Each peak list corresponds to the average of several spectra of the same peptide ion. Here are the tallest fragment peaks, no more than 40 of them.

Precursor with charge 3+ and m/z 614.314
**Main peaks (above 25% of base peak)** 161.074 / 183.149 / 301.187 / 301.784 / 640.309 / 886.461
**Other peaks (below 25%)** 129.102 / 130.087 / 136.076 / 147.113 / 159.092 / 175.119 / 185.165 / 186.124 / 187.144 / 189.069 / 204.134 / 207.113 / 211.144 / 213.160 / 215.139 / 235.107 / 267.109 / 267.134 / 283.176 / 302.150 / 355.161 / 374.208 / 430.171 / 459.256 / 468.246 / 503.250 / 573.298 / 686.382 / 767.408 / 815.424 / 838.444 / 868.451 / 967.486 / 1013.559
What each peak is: {"147.113": "y1", "204.134": "y2", "301.187": "y3", "459.256": "y5", "573.298": "y6", "686.382": "y7", "815.424": "y8", "886.461": "y9", "1013.559": "y10", "189.069": "b2", "129.102": "y1-H2O", "130.087": "y1-NH3", "186.124": "y2-H2O", "283.176": "y3-H2O", "868.451": "y9-H2O", "161.074": "a2", "183.149": "internal-PL-CO", "211.144": "internal-PL", "267.109": "internal-EH", "374.208": "internal-PLY", "430.171": "internal-YEH", "503.250": "internal-PLYE", "640.309": "internal-PLYEH", "767.408": "internal-PLYEHI(+14.02)", "136.076": "imm(Y)"}
Sequence: GMPLYEHI(+14.02)AELNGTPGK (0.99)
Mods: methylation on I8; Theoretical neutral mass: 1839.9189 Da; Explained intensity: 75%; Protein: Enolase (eno, P0A6P9); Protein's organism: Escherichia coli; Residues whose order the peaks leave open: G1-M2, P3-H7, G13-T14

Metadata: Source organism: Escherichia coli. The method of fragmentation was HCD.